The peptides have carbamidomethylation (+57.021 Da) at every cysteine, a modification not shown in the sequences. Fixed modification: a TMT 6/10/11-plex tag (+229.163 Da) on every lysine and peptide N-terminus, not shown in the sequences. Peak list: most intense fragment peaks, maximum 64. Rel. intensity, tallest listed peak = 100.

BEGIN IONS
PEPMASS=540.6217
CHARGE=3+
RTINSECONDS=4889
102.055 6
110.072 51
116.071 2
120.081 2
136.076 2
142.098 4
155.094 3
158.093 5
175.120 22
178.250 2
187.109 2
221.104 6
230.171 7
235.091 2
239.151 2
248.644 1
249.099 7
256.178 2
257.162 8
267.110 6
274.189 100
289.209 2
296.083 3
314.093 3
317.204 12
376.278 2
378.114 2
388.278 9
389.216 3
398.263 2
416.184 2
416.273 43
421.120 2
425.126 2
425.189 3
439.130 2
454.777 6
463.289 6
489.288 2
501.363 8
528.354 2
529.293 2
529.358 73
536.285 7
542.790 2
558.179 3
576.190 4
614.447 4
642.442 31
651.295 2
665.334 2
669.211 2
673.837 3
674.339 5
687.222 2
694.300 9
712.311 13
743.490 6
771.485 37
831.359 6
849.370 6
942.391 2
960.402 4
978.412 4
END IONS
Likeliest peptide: SVLIEH(ox)CFDVR [40%]
Neutral mass: 1618.843 Da
Fragment annotation:
274.189  y2+
529.358  b3+
110.072  immonium H
416.273  b2+
771.485  b5+
642.442  b4+
175.120  y1+
317.204  b1+
388.278  a2+
501.363  a3+
257.162  y2-NH3+
230.171  whole tag
536.285  y4+
831.359  y6-H2O+
102.055  immonium E
849.370  y6+
743.490  a5+
158.093  y1-NH3+
960.402  y7-H2O+
614.447  a4+
978.412  y7+
576.190  internal H(ox)CFD
389.216  y3+
673.837  b9++
314.093  internal H(ox)C
425.189  y6++
398.263  b2-H2O+
542.790  b7++
120.081  immonium F
289.209  a1+
416.184  y6-H2O++
256.178  y2-H2O+

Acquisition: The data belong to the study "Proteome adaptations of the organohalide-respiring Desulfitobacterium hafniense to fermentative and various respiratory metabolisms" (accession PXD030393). This one is from Desulfitobacterium hafniense DCB-2. The sample: strain: DCB-2; material: cells; extract: OFF-Gel peptide fraction; fraction: 05. Digestion: trypsin. Spectra were recorded on Orbitrap Fusion Lumos using HCD fragmentation.